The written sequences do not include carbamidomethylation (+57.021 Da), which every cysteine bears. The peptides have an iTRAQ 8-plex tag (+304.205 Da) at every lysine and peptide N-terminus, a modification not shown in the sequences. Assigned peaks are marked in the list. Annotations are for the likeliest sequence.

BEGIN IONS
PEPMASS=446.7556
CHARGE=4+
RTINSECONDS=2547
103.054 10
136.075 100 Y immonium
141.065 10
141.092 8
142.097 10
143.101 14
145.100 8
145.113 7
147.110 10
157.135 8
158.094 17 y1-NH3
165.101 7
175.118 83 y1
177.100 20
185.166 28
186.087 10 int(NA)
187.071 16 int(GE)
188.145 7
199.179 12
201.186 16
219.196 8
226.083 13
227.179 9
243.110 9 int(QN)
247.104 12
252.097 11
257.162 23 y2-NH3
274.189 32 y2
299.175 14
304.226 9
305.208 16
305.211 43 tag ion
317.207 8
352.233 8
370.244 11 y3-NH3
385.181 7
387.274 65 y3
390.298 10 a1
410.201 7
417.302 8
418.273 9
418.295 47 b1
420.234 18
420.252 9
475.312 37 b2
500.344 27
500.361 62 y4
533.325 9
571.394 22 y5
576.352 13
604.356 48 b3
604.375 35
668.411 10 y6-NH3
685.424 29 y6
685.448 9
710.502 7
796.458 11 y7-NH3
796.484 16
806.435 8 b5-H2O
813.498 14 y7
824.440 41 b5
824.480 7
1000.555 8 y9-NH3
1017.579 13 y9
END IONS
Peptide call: LGEYGFQNALLVR
Estimated confidence: 65%
Close rivals: LGEYGFQNALIVR (30%)
Observed mass: 1782.993 Da

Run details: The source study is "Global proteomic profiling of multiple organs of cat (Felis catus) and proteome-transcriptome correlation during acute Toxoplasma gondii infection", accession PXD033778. The sample analysed here came from Felis catus. Sample details: time: 7 days post-infection. Digestion of the proteins employed trypsin. Spectrometer: TripleTOF 5600.